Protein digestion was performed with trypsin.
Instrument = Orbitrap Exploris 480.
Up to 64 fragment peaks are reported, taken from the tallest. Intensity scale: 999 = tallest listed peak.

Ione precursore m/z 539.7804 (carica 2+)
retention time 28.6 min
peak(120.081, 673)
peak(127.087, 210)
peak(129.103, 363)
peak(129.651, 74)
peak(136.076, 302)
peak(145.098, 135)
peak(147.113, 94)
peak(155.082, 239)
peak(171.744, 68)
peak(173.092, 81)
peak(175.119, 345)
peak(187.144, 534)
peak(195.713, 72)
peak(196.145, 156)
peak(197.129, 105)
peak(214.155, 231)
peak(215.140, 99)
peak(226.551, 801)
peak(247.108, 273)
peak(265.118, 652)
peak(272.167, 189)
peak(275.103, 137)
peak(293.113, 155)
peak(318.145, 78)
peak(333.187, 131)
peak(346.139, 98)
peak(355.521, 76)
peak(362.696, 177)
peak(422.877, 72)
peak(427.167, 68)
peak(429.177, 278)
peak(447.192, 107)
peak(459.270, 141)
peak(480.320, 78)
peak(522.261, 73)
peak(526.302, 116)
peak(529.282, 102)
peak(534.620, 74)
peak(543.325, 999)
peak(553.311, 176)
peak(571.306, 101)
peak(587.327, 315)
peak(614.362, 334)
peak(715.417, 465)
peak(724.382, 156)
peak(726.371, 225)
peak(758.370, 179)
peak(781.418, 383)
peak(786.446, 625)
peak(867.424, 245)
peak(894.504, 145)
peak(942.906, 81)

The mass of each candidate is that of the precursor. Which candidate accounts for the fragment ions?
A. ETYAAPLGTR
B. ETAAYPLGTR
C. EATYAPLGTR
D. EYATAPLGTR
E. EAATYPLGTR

D. Counting the matched b and y ions gives 5 for A, 4 for B, 5 for C, 7 for D and 4 for E.

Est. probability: 99%
Assignments:
| m/z | ion |
|---|---|
| 175.12 | y1 |
| 333.19 | y3 |
| 543.33 | y5 |
| 272.17 | y5^2 |
| 614.36 | y6 |
| 786.45 | y8 |
| 293.11 | b2 |
| 526.30 | y5-17 |
| 275.10 | b2-18 |
| 346.14 | b3-18 |
| 447.19 | b4-18 |
| 265.12 | a2 |
| 136.08 | imm. Y |